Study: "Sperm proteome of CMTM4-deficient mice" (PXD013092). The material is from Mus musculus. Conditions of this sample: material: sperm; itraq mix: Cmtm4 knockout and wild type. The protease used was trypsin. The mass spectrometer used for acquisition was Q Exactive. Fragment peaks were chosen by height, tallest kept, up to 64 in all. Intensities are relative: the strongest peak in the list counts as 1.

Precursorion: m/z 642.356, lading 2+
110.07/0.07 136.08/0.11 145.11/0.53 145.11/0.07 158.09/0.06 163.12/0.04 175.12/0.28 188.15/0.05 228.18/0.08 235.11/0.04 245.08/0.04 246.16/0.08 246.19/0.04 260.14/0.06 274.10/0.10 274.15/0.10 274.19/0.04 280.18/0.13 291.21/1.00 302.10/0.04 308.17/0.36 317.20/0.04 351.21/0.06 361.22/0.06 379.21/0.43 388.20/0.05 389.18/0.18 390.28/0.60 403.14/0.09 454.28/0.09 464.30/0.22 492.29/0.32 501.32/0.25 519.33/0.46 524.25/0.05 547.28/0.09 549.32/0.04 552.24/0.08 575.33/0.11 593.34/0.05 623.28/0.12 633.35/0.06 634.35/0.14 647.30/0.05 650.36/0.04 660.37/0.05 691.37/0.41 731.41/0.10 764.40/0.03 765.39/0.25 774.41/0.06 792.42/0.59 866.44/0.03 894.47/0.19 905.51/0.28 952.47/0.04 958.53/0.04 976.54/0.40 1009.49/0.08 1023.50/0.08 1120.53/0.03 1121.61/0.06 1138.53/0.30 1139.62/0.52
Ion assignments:
- 291.21: y1
- 390.28: y2
- 519.33: y3
- 634.35: y4
- 691.37: y5
- 792.42: y6
- 905.51: y7
- 976.54: y8
- 308.17: b1
- 379.21: b2
- 492.29: b3
- 593.34: b4
- 650.36: b5
- 765.39: b6
- 274.19: y1-NH3
- 501.32: y3-H2O
- 774.41: y6-H2O
- 958.53: y8-H2O
- 575.33: b4-H2O
- 280.18: a1
- 351.21: a2
- 464.30: a3
- 633.35: precursor-H2O++
- 245.08: internal DE
- 274.10: internal TGD
- 302.10: internal GDE
- 403.14: internal TGDE
- 136.08: imm. Y
- 145.11: intact tag
Candidate: [iTRAQ4plex]-YALTGDEVK[iTRAQ4plex] (high)
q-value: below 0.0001; Precursor neutral mass: 1282.697 Da; Order not fixed by the main ion series: none